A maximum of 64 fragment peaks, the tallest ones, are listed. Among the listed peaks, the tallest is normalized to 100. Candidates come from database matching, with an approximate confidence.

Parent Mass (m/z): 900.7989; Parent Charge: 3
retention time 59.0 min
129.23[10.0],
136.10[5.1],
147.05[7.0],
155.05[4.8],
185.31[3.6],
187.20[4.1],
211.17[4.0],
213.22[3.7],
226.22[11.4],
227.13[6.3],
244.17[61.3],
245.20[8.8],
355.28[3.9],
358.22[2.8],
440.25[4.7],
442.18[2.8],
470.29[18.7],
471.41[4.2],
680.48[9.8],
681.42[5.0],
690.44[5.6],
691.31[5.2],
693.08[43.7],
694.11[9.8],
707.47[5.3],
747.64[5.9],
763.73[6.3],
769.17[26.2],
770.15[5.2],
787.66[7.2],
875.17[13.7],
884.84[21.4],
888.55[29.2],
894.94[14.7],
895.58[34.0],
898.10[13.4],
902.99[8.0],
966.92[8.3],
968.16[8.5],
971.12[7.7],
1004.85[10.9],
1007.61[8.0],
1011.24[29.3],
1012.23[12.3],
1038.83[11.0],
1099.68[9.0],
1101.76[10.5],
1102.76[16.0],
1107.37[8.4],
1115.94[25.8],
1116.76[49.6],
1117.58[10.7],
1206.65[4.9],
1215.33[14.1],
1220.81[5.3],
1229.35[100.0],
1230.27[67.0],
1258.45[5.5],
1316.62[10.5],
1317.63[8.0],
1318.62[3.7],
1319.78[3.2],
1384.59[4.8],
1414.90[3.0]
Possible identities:
- LMLVEEELRRDHPAMAEPLPEPK - 90%
PTMs: none | Formula: C118H194N32O36S2 | Share of listed intensity explained: 43% | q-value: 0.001 | Neutral mass: 2699.375 Da | Order not shown by the fragments: L1-L3, V4-D11, H12-E17, P18-L19
Assignments:
129.23[10.0] y(1)-H2O,
136.10[5.1] n/a,
147.05[7.0] y(1),
155.05[4.8] n/a,
185.31[3.6] n/a,
187.20[4.1] y(3)^2,
211.17[4.0] n/a,
213.22[3.7] n/a,
226.22[11.4] y(2)-H2O,
227.13[6.3] n/a,
244.17[61.3] y(2),
245.20[8.8] n/a,
355.28[3.9] y(3)-H2O,
358.22[2.8] b(3),
440.25[4.7] n/a,
442.18[2.8] n/a,
470.29[18.7] y(4),
471.41[4.2] y(4) 13C,
680.48[9.8] y(6),
681.42[5.0] y(6) 13C,
690.44[5.6] n/a,
691.31[5.2] n/a,
693.08[43.7] b(11)^2,
694.11[9.8] n/a,
707.47[5.3] y(13)-H2O^2,
747.64[5.9] n/a,
763.73[6.3] n/a,
769.17[26.2] n/a,
770.15[5.2] n/a,
787.66[7.2] n/a,
875.17[13.7] n/a,
884.84[21.4] n/a,
888.55[29.2] n/a,
894.94[14.7] p-H2O^3,
895.58[34.0] n/a,
898.10[13.4] n/a,
902.99[8.0] n/a,
966.92[8.3] n/a,
968.16[8.5] n/a,
971.12[7.7] n/a,
1004.85[10.9] n/a,
1007.61[8.0] n/a,
1011.24[29.3] b(17)^2,
1012.23[12.3] n/a,
1038.83[11.0] n/a,
1099.68[9.0] n/a,
1101.76[10.5] n/a,
1102.76[16.0] n/a,
1107.37[8.4] n/a,
1115.94[25.8] b(19)^2,
1116.76[49.6] n/a,
1117.58[10.7] n/a,
1206.65[4.9] n/a,
1215.33[14.1] n/a,
1220.81[5.3] n/a,
1229.35[100.0] b(21)^2,
1230.27[67.0] n/a,
1258.45[5.5] n/a,
1316.62[10.5] y(12),
1317.63[8.0] y(12) 13C,
1318.62[3.7] n/a,
1319.78[3.2] n/a,
1384.59[4.8] b(11),
1414.90[3.0] n/a

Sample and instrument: Sample from Mus musculus. Recorded for this sample: strain: Swiss; material: brain synaptic membrane fraction; time: postnatal day 15. Protease: trypsin. Mass spectrometer Orbitrap Fusion, fragmentation HCD. Fragment tolerance: 0.5 m/z.